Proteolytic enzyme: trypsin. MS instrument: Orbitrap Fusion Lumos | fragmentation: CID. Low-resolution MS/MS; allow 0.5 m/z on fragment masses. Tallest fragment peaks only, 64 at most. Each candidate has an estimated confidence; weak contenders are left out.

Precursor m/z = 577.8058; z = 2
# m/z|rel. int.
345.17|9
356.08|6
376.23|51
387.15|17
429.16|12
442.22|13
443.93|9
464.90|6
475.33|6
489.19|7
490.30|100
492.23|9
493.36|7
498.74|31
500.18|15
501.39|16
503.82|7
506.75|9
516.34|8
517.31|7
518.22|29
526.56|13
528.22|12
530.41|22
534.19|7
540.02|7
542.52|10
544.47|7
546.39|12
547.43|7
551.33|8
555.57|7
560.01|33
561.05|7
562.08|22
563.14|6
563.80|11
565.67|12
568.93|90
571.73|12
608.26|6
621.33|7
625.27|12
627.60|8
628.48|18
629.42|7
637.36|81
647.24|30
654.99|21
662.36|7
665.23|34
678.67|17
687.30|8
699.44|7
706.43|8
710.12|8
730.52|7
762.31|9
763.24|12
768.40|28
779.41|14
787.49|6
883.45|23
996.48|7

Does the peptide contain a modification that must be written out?
Yes, the peptide is modified: a TMT 6/10/11-plex tag on K8.

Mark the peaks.
490.30 -> y_2; 568.93 -> parent-H2O²⁺; 637.36 -> y_3; 376.23 -> y_1; 665.23 -> b_6; 498.74 -> y_6²⁺; 647.24 -> b_6-H2O; 518.22 -> b_5; 768.40 -> y_4; 883.45 -> y_5; 387.15 -> b_4; 500.18 -> b_5-H2O; 779.41 -> b_7; 442.22 -> y_5²⁺; 542.52 -> y_7²⁺; 762.31 -> b_7-NH3; 996.48 -> y_6

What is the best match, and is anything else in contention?
ASLDMFNK(+229.16) (prob. 0.99)

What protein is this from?
Hydroxymethylglutaryl-CoA synthase, mitochondrial (Hmgcs2, P22791), residues 359 to 366.

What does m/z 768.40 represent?
It is y_4 at m/z 768.40: the last 4 residues (MFNK), charge 1+.

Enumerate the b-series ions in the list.
b4, b5, b6 and b7.

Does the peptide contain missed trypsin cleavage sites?
No site was missed.